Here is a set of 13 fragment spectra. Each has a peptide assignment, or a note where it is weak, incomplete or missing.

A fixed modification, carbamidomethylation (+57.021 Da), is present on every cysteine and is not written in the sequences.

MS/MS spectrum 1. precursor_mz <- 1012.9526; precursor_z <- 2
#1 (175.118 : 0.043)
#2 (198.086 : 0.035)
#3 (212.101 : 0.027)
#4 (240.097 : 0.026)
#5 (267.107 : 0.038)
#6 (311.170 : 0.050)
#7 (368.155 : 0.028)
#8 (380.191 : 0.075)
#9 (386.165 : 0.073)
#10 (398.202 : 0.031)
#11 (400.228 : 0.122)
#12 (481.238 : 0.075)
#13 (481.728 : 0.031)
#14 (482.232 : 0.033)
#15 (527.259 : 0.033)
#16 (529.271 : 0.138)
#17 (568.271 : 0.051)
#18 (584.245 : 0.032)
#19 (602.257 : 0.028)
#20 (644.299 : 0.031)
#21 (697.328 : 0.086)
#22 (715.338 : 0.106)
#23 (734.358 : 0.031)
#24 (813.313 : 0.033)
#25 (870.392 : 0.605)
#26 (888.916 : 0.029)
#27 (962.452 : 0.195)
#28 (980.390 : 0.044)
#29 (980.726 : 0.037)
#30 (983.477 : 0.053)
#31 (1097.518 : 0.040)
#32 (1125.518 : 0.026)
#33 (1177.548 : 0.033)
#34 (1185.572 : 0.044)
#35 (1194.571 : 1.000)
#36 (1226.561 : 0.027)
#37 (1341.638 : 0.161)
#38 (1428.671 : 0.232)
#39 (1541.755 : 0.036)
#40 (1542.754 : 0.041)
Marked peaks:
y1	175.12
internal PN	212.10
b4-H3PO4	386.17
y3	400.23
y4	529.27
y5	644.30
b7-H2O	813.31
y7	870.39
y8	983.48
y9	1097.52
y10-NH3	1177.55
y10	1194.57
y11	1341.64
y12	1428.67
y13	1541.76
y13 iso1	1542.75
Peptide call: TSS[Phospho]QLSFPNIPEDEPQR 45% or TS[Phospho]SQLSFPNIPEDEPQR 30% or T[Phospho]SSQLSFPNIPEDEPQR 20%

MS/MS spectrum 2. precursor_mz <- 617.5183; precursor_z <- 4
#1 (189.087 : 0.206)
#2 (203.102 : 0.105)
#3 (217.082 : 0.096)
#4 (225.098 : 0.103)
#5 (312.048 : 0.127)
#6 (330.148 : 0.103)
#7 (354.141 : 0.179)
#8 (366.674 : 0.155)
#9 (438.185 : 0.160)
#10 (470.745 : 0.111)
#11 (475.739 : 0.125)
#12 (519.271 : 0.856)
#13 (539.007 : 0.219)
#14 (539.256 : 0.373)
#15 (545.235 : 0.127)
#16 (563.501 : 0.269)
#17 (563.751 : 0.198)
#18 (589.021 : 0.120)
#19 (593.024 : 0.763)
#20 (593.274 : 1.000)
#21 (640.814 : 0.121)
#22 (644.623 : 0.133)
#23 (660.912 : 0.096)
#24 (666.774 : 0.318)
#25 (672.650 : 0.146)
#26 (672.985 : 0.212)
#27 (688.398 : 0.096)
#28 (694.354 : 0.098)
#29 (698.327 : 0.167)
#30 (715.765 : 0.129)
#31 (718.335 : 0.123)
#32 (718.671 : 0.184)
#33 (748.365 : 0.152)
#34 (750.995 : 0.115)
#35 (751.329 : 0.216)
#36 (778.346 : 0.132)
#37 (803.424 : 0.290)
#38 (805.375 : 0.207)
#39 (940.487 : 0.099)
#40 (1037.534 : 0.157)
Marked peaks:
a2	189.09
b2	217.08
internal SH	225.10
b3	354.14
b8-H3PO4²⁺	438.19
y8²⁺	470.75
y9²⁺	519.27
b10-H3PO4²⁺	545.24
y19⁴⁺	563.50
y19⁴⁺ iso1	563.75
prec-H3PO4⁴⁺	593.02
prec-H3PO4⁴⁺ iso1	593.27
y11²⁺	640.81
b17³⁺	660.91
b12-H3PO4²⁺	666.77
y6	688.40
y12²⁺	698.33
b12²⁺	715.77
y19³⁺	751.00
y19³⁺ iso1	751.33
y7	803.42
y14²⁺	805.38
y8	940.49
y9	1037.53
Peptide call: SEHLS[Phospho]SHDVDNEPHDNSINIK 65% or SEHLSS[Phospho]HDVDNEPHDNSINIK 30%

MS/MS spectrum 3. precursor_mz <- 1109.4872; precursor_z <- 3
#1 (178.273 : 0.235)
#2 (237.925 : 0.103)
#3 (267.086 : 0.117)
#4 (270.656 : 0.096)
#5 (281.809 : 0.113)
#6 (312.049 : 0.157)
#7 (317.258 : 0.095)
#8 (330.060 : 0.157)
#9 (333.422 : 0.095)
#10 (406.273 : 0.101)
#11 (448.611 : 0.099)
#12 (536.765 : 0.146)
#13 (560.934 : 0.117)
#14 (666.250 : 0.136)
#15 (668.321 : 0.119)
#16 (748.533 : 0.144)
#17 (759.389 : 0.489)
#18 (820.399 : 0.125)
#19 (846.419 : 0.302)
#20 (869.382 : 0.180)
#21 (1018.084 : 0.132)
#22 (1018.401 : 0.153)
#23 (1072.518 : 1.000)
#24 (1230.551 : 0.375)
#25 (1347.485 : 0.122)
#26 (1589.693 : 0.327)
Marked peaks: none
Peptide call: unknown

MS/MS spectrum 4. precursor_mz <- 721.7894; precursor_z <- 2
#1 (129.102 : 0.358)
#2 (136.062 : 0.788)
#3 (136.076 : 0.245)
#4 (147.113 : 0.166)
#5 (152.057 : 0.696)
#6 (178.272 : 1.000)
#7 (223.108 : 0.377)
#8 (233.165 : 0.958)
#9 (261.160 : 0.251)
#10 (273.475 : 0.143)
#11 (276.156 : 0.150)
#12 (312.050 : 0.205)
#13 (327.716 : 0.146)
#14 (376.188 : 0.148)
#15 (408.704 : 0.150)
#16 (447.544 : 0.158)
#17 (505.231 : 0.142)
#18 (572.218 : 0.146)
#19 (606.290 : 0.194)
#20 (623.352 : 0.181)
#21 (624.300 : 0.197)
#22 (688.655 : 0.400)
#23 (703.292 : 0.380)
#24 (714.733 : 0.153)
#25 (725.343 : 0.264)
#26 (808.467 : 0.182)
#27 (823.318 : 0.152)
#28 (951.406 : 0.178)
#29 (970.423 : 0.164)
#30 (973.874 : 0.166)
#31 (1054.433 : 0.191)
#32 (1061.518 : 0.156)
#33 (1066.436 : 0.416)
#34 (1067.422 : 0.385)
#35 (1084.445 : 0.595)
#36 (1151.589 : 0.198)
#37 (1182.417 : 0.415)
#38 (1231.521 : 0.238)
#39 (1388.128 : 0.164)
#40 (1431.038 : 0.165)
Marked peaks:
y1-H2O	129.10
y1	147.11
a2	233.17
b2	261.16
b3	376.19
y6-H3PO4	624.30
b6-H2O	703.29
y7-H3PO4	725.34
y7	823.32
y10-H3PO4	1084.45
y10	1182.42
y11-H3PO4	1231.52
Peptide call: LFDDETSS[Phospho]SSFK 25% or LFDDETSSS[Phospho]SFK 25% or LFDDETSSSS[Phospho]FK 25% or LFDDETS[Phospho]SSSFK 20%

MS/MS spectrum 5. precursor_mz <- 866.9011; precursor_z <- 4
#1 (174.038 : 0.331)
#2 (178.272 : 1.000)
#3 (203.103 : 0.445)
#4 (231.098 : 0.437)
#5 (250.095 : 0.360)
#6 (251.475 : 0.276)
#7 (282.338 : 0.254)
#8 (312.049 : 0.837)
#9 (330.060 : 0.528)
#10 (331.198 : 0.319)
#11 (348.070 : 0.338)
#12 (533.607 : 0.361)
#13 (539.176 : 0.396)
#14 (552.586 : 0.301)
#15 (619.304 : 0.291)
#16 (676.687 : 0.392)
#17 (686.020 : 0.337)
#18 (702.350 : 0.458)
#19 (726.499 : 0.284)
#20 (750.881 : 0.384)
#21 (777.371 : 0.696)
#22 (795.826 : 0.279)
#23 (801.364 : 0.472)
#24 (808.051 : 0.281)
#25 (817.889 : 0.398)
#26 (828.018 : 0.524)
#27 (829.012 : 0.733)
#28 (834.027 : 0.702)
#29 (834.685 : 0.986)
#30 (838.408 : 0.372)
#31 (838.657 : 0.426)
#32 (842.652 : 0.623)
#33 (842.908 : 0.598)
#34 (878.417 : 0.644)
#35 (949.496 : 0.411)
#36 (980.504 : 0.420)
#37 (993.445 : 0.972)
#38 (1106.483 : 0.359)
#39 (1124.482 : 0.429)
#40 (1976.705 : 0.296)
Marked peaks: none
Peptide call: not identified

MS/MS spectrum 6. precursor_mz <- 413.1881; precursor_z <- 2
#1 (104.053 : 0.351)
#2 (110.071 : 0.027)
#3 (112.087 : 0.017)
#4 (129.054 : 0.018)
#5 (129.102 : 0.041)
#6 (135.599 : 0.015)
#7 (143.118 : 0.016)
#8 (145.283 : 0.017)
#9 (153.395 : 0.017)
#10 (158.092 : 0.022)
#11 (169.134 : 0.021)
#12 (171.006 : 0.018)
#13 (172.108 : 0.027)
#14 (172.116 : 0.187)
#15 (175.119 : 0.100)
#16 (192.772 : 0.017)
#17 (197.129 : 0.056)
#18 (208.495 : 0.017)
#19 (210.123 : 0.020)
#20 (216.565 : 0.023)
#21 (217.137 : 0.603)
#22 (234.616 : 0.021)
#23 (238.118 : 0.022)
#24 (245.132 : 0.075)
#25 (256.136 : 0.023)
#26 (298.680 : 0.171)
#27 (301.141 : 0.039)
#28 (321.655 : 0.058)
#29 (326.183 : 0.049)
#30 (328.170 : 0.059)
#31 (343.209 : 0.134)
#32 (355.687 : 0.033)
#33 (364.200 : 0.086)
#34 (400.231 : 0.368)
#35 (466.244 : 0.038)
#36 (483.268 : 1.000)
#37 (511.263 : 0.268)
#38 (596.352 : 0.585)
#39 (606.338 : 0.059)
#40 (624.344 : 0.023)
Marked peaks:
imm M	104.05
imm R-NH3	112.09
y1-NH3	158.09
y1	175.12
a2	217.14
b2	245.13
y6-H3PO4²⁺	298.68
y3-NH3	326.18
b3-H3PO4	328.17
y3	343.21
prec-H3PO4²⁺	364.20
y4	400.23
y5-H3PO4	483.27
y6-H3PO4	596.35
Peptide call: MLT[Phospho]GPAR 99%
Precursor error: +0.1 ppm

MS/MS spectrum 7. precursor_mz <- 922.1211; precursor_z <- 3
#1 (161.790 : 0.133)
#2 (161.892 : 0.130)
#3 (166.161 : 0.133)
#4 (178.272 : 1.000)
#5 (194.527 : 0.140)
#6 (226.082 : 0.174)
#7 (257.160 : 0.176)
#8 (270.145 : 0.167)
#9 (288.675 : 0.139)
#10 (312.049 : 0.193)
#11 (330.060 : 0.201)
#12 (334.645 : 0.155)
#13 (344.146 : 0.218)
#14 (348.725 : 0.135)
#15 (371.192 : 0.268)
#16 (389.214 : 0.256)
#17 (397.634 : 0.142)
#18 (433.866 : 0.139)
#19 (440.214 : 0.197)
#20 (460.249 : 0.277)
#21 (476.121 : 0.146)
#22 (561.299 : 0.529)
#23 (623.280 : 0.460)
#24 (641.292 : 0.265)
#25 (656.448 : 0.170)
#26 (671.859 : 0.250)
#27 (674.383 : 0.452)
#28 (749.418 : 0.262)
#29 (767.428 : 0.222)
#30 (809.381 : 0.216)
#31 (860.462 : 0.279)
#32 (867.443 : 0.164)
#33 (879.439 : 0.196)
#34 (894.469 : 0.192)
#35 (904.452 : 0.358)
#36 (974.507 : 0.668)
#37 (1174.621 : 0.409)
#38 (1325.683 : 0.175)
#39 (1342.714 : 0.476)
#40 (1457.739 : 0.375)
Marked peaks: none
Peptide call: none found

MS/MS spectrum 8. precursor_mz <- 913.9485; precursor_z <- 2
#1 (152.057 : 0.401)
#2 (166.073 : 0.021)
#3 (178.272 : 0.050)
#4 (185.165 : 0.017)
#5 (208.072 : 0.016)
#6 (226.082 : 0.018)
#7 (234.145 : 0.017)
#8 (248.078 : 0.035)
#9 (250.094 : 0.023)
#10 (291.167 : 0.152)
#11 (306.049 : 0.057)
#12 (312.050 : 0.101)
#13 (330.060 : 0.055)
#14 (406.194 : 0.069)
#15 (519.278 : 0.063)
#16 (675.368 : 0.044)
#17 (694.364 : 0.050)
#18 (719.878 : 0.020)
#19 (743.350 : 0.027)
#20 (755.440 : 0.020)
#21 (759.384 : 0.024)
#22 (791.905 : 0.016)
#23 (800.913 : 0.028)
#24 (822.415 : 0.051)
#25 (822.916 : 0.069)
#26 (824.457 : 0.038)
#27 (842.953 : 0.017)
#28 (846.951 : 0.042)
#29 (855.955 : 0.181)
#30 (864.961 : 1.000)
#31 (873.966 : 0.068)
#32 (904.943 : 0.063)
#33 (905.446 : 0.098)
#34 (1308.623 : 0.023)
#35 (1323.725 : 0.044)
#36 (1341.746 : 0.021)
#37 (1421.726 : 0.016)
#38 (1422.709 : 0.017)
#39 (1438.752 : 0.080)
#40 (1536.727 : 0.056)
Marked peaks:
a2	185.17
y2	234.15
y3	291.17
y4	406.19
y5	519.28
y7	675.37
y13-H3PO4²⁺	694.36
b13-H3PO4²⁺	719.88
y13²⁺	743.35
b6	755.44
b15-H3PO4²⁺	791.91
b7-H3PO4	824.46
prec-H3PO4²⁺	864.96
prec-H2O²⁺	904.94
prec-H2O²⁺ iso1	905.45
b11	1308.62
b12-H3PO4	1323.73
b13-H3PO4	1438.75
b13	1536.73
Peptide call: LVEKRES[Phospho]TEGVLDGSK 95%
Precursor error: +0.1 ppm

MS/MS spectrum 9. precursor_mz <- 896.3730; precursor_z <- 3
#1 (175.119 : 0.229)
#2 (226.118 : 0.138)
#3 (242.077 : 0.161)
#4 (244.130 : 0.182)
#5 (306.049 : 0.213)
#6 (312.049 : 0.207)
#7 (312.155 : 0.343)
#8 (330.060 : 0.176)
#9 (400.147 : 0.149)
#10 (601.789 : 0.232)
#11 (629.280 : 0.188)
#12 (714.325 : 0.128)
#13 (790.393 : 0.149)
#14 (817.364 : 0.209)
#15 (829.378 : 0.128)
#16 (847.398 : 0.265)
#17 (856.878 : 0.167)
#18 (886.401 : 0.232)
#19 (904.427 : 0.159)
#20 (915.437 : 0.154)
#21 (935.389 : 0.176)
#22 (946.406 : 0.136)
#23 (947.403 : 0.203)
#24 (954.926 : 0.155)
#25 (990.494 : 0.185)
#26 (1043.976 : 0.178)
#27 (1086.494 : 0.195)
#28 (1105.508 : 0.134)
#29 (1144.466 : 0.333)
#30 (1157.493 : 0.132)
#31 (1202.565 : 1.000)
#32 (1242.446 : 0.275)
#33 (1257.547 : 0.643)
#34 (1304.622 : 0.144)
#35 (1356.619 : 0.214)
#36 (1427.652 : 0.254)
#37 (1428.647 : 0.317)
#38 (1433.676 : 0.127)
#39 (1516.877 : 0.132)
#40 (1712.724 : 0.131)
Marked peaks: none
Peptide call: no peptide assigned

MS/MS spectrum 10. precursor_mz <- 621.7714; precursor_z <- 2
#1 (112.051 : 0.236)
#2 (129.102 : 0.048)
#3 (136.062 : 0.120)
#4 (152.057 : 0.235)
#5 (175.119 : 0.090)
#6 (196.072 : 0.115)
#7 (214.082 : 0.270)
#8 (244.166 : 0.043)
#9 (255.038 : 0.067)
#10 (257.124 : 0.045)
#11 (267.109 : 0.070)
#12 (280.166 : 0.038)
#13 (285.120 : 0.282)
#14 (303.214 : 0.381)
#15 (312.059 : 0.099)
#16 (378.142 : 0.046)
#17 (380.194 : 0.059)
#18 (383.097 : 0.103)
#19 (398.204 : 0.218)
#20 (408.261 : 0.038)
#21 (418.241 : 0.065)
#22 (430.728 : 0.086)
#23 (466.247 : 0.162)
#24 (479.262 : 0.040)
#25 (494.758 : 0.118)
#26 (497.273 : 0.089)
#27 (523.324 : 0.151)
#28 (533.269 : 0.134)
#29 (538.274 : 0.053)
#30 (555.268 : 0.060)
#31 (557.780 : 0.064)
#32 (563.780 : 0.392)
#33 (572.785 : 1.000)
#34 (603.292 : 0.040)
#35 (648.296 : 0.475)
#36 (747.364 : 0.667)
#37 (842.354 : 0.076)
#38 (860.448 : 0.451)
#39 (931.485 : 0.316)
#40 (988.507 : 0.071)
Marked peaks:
y1	175.12
b3-H3PO4	214.08
b2	255.04
b4-H3PO4	285.12
y2	303.21
b3	312.06
b4	383.10
b5-H3PO4	398.20
y3	418.24
y7²⁺	430.73
y8²⁺	466.25
y9²⁺	494.76
b6-H3PO4	497.27
y4	533.27
y10²⁺	538.27
prec-H3PO4²⁺	572.79
y5	648.30
y6	747.36
b9-H3PO4	842.35
y7	860.45
y8	931.49
y9	988.51
Peptide call: S[Phospho]SGALVDDDKR 80% or SS[Phospho]GALVDDDKR 15%

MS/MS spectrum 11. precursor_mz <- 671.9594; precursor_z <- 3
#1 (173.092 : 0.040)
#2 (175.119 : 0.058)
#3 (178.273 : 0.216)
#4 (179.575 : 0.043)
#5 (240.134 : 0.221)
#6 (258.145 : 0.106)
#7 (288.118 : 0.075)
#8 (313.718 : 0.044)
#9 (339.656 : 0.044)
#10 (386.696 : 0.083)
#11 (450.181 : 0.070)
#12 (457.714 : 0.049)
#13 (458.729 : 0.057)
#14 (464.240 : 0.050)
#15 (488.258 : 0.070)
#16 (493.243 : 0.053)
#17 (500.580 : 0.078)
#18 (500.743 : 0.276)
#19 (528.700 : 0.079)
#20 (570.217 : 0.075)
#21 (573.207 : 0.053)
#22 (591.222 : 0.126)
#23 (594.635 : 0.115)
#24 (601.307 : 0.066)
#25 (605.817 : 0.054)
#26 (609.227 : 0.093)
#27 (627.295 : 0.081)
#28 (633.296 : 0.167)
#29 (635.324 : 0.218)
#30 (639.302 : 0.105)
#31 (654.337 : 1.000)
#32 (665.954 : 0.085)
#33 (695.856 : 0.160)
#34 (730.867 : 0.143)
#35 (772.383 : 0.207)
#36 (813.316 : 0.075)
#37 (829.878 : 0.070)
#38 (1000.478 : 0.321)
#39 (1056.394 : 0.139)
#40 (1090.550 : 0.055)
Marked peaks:
y1	175.12
b2-H2O	240.13
b2	258.15
y6²⁺	386.70
y4	488.26
y8²⁺	500.74
y10²⁺	605.82
b5-H3PO4	609.23
y5	635.32
prec-H3PO4³⁺	639.30
y11²⁺	654.34
prec-H2O³⁺	665.95
y12-H3PO4²⁺	695.86
y6	772.38
y14-H3PO4²⁺	829.88
y8	1000.48
Peptide call: EKTS[Phospho]T[Phospho]PPLPMHFNAQR 55% or EKT[Phospho]ST[Phospho]PPLPMHFNAQR 40%

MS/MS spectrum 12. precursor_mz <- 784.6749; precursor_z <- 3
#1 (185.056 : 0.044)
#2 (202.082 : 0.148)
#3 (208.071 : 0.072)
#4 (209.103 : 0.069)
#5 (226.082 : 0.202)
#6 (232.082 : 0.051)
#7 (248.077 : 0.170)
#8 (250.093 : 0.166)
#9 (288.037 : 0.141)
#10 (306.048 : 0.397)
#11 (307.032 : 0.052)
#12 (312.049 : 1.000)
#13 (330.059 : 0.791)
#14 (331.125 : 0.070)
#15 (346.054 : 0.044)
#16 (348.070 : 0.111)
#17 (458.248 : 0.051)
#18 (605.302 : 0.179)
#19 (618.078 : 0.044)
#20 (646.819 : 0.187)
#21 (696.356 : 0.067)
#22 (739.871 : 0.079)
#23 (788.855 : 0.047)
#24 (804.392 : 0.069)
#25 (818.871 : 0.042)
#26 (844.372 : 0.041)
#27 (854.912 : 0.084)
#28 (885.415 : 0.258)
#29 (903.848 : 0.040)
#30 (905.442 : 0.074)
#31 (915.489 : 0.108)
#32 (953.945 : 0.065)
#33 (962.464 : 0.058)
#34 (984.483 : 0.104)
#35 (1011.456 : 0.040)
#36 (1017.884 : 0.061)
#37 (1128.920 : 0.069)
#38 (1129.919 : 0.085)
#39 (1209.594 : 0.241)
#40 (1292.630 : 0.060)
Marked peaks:
b2-NH3	185.06
b2	202.08
b3	331.13
y10²⁺	605.30
y11-H3PO4²⁺	646.82
y12-H3PO4²⁺	696.36
y13-H3PO4²⁺	739.87
y13²⁺	788.86
y14-H3PO4²⁺	804.39
y14-H2O²⁺	844.37
y15-H3PO4²⁺	854.91
y7	885.42
y16-H3PO4²⁺	905.44
y17-H3PO4²⁺	962.46
y8	984.48
y17²⁺	1011.46
y10	1209.59
y11-H3PO4	1292.63
Peptide call: SNENTTESVT[Phospho]PQVTNEQHTR 99%
Precursor error: +0.1 ppm

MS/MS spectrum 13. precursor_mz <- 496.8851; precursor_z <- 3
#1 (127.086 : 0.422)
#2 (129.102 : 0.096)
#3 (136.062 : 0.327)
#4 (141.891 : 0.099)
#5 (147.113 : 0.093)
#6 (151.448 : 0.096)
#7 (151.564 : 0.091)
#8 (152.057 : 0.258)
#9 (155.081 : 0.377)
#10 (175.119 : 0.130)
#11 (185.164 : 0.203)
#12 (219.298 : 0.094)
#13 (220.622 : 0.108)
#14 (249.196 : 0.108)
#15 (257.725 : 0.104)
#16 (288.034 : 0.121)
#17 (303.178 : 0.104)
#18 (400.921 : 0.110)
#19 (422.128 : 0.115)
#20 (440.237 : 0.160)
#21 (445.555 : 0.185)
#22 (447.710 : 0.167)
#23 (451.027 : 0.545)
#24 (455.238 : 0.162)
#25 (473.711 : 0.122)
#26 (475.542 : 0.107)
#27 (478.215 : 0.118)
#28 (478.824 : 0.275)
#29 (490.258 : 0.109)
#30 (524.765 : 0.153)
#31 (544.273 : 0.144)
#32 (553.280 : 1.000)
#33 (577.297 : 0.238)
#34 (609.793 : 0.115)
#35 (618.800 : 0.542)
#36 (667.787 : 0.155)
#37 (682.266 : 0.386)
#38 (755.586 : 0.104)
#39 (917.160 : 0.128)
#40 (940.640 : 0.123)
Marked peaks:
a2	127.09
b2	155.08
y1	175.12
y3²⁺	220.62
y2	303.18
y3	440.24
y8²⁺	490.26
y9-H3PO4²⁺	524.77
y10-H3PO4²⁺	553.28
y4	577.30
y11-H3PO4²⁺	618.80
y11²⁺	667.79
Peptide call: GPMGS[Phospho]STTLHHQR 80% or GPMGSS[Phospho]TTLHHQR 10%

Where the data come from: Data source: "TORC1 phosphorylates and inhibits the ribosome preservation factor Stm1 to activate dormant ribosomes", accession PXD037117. Species listed for the study: Saccharomyces cerevisiae and Homo sapiens. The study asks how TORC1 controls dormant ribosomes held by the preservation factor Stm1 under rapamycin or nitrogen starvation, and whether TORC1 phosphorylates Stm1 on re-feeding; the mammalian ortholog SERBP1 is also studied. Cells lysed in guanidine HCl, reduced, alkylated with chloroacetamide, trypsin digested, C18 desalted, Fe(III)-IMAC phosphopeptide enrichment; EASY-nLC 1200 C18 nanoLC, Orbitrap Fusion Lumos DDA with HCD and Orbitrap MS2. Tandem mass spectra were obtained on Orbitrap Fusion Lumos.